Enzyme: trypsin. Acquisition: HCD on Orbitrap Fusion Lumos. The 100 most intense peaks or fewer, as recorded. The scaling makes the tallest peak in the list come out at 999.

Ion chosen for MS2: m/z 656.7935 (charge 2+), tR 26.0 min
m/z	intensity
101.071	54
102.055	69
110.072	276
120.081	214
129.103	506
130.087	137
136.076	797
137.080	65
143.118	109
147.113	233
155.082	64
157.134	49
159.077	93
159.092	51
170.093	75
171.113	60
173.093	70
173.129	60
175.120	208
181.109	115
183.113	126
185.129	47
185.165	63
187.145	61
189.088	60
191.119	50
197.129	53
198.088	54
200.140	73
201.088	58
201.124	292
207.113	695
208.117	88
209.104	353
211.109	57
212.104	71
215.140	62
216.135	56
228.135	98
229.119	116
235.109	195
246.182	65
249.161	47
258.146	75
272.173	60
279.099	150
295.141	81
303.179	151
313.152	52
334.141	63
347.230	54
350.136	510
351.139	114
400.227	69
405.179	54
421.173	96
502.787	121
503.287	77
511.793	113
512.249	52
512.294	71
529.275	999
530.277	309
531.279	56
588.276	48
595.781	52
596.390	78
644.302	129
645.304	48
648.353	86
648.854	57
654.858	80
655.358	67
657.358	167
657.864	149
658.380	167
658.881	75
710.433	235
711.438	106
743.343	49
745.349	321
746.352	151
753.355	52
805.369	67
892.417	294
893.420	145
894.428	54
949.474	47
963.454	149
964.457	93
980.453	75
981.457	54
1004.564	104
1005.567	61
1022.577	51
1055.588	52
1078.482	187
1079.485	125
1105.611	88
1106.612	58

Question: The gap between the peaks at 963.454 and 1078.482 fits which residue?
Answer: The gap equals 115.028 and corresponds to aspartate (D), which has a residue mass of 115.027.

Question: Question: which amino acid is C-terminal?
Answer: R = arginine.

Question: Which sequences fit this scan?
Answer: AYDAFTDPEQR
Reliability: 99%
Alternative assignments: none

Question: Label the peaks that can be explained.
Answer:
101.071	immonium Q
102.055	immonium E
120.081	immonium F
136.076	immonium Y
137.080	immonium Y isotope
175.120	y(1)
207.113	a(2)
208.117	a(2) isotope
235.109	b(2)
279.099	internal YD
303.179	y(2)
334.141	internal DAF
350.136	b(3)
351.139	b(3) isotope
421.173	b(4)
512.249	y(4)-NH3
529.275	y(4)
530.277	y(4) isotope
531.279	y(4) 2nd isotope
644.302	y(5)
645.304	y(5) isotope
745.349	y(6)
746.352	y(6) isotope
892.417	y(7)
893.420	y(7) isotope
894.428	y(7) 2nd isotope
963.454	y(8)
964.457	y(8) isotope
1078.482	y(9)
1079.485	y(9) isotope
Another precursor seems to contribute: HATTGDGILTSLK, charge 2, m/z 657.36; its peaks: y(1) 147.113, b(2) 209.104, y(3) 347.230, b(8) 753.355, y(10) 1004.564, y(11) 1105.611